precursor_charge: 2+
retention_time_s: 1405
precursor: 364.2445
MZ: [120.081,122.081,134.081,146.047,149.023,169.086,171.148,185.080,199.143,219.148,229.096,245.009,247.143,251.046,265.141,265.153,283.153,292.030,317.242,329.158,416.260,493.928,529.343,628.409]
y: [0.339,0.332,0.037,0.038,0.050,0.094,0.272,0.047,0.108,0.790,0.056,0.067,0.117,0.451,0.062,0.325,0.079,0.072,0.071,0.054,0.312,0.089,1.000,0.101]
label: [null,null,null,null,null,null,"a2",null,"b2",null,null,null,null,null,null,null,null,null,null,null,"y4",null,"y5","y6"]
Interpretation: VVIALGR
Est. probability: 95%
Runners-up: -
PTMs: none; Bond coverage: 3 of 6; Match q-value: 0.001; Species: Spironucleus salmonicida

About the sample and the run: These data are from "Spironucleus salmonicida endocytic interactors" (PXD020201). This sample is of Spironucleus salmonicida origin. Sample conditions: extract: native anti-HA co-immunoprecipitation eluate. Proteins were cut into peptides with trypsin. The measurements were made on Orbitrap Fusion Lumos.